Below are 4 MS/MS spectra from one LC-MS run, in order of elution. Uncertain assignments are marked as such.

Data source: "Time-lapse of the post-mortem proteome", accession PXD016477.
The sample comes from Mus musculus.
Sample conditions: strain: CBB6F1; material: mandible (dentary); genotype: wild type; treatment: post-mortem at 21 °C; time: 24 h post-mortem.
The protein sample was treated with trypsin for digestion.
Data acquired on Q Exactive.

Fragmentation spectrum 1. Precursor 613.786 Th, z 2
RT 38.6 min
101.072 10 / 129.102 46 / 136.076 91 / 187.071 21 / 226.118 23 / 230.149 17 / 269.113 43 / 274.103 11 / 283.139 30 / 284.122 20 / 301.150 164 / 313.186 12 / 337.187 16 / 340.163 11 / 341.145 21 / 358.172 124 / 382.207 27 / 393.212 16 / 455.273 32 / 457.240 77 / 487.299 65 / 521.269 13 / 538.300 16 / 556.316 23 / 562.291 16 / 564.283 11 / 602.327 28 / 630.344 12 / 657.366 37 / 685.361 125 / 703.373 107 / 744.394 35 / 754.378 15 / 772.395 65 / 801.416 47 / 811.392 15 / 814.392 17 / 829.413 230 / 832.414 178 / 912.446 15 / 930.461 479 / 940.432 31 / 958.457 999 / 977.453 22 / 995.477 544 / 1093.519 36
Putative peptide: GRLQTESGEYS - 99%
Protein's organism: Mus musculus
Peak identities:
y2 +YS: 269.113
b4: 455.273
b5 +T: 556.316
b6 +E: 685.361
b7 +S: 772.395
b8 +G: 829.413
b9 +E: 958.457
b5-18: 538.300
b7-18: 754.378
b8-18: 811.392
a6: 657.366
a7: 744.394
a8: 801.416
a9: 930.461
int GE: 187.071
int ESG: 274.103
imm. Q: 101.072
imm. Y: 136.076

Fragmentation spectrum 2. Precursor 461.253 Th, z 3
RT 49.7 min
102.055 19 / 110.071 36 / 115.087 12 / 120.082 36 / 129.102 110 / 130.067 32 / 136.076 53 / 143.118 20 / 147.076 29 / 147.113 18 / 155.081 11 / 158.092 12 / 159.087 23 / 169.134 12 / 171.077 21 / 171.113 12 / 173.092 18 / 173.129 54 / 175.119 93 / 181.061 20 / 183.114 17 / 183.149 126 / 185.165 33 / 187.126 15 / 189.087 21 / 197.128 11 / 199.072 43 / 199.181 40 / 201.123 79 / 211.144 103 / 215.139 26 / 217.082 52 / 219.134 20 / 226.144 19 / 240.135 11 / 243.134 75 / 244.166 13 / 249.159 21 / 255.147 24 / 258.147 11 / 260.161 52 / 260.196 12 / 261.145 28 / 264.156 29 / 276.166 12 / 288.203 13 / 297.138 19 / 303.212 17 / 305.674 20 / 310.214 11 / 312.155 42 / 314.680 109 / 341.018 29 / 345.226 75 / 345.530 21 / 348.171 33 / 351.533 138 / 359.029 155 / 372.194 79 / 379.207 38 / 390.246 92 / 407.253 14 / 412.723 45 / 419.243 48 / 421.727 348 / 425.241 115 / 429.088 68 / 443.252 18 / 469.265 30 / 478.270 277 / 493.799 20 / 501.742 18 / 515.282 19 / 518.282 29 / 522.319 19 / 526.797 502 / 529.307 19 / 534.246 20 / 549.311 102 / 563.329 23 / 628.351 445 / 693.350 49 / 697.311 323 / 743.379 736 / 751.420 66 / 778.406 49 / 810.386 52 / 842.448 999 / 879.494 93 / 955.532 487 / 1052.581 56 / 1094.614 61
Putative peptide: ESLPLVDTHSKR - 99%
Protein's organism: Mus musculus
Peak identities:
y1 +R: 175.119
y2 +K: 303.212
y3 +S: 390.246
y4^2+ +H: 264.156
y5 +T: 628.351
y5^2+: 314.680
y6 +D: 743.379
y6^2+: 372.194
y7 +V: 842.448
y7^2+: 421.727
y8 +L: 955.532
y8^2+: 478.270
y9 +P: 1052.581
y9^2+: 526.797
y9^3+: 351.533
b2 +ES: 217.082
y1-17: 158.092
y5-18^2+: 305.674
y7-18^2+: 412.723
y8-18^2+: 469.265
y9-17^2+: 518.282
b2-18: 199.072
b3-18: 312.155
a1: 102.055
a2: 189.087
int SL-28: 173.129
int SL-18: 183.114
int LP-28: 183.149
int SL: 201.123
int LP: 211.144
int PLV: 310.214
int PLVD: 425.241
imm. H: 110.071

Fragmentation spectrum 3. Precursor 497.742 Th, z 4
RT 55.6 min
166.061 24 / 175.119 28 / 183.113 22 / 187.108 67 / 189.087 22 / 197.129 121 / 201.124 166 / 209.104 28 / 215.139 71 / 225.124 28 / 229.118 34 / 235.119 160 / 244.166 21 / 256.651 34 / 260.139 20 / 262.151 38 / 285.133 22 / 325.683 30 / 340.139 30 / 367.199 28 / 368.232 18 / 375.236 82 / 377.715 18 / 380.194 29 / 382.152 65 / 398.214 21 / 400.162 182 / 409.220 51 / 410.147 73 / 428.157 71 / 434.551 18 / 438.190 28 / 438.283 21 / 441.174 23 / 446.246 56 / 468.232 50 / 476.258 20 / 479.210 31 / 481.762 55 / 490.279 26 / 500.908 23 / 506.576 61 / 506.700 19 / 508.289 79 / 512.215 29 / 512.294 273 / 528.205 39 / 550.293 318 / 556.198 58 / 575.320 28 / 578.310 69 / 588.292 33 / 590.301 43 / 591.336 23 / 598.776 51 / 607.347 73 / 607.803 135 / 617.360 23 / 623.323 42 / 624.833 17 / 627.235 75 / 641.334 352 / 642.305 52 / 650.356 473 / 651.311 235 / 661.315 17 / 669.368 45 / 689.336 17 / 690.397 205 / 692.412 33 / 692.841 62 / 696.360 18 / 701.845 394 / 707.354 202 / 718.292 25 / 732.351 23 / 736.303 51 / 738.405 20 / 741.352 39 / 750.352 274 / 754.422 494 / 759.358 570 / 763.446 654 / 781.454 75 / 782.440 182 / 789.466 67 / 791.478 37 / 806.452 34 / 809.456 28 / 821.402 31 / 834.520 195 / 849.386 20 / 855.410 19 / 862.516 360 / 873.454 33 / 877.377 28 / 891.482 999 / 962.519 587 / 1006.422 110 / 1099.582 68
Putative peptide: EIDLDTSDHAHLEHISR - 99%
Protein's organism: Mus musculus
Peak identities:
y1 +R: 175.119
y2 +S: 262.151
y3 +I: 375.236
y4 +H: 512.294
y4^2+: 256.651
y5 +E: 641.334
y6 +L: 754.422
y6^2+: 377.715
y7 +H: 891.482
y7^2+: 446.246
y8 +A: 962.519
y8^2+: 481.762
y9 +H: 1099.582
y9^2+: 550.293
y9^3+: 367.199
y10^2+ +D: 607.803
y11^3+ +S: 434.551
y12^2+ +T: 701.845
y12^3+: 468.232
y13^2+ +D: 759.358
y13^3+: 506.576
y5-18: 623.323
y12-18^2+: 692.841
y13-18^2+: 750.352
b2-18: 225.124
a2: 215.139
int IS-18: 183.113
int TS: 189.087
int IS: 201.124
int HA: 209.104
int ID: 229.118
int HLE: 380.194
int TSDH: 441.174

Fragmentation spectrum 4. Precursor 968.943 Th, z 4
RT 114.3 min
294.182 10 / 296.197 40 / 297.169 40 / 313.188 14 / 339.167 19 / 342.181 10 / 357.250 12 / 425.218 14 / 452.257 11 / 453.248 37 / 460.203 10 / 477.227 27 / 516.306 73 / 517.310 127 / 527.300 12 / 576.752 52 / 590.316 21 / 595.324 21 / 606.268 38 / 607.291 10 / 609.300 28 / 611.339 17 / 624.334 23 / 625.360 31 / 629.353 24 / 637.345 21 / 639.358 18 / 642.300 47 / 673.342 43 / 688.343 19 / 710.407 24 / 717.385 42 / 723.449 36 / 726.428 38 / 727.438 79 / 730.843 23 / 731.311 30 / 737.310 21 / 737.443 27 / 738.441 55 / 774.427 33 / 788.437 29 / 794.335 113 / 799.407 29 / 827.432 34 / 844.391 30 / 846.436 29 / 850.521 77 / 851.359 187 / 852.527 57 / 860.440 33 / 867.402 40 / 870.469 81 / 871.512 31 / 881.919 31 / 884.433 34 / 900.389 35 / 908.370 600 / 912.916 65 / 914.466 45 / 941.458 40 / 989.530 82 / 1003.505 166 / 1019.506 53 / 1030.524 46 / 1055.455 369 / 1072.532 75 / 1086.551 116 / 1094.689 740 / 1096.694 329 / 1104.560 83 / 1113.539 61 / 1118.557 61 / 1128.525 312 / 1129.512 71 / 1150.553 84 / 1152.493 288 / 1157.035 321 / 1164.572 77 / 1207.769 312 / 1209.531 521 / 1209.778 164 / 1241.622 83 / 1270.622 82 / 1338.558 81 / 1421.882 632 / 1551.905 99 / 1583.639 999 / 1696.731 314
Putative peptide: GIGM(ox)GNLGPAGMGMEGIGFGINKIGGMEGPFGGGMENMGR via the M+1 peak - 80%; else GIGMGNLGP(ox)AGMGMEGIGFGINKIGGMEGPFGGGMENMGR via the M+1 peak - 5%
Protein's organism: Mus musculus
Peak identities, assuming the first:
y4: 477.227
y5 +E: 606.268
y6 +M: 737.310
y7 +G: 794.335
y8 +G: 851.359
y9 +G: 908.370
y10 +F: 1055.455
y11 +P: 1152.493
y11^2+: 576.752
y12 +G: 1209.531
y13 +E: 1338.558
y16 +GGM: 1583.639
y17 +I: 1696.731
y18^2+ +K: 912.916
y22^2+: 1128.525
y23^2+ +G: 1157.035
b10: 884.433
b11 +G: 941.458
b13 +MG: 1129.512
y4-17: 460.203
b7-64: 595.324
b7-17: 642.300
b10-17: 867.402
b25-18^2+: 1164.572
int GNLG: 342.181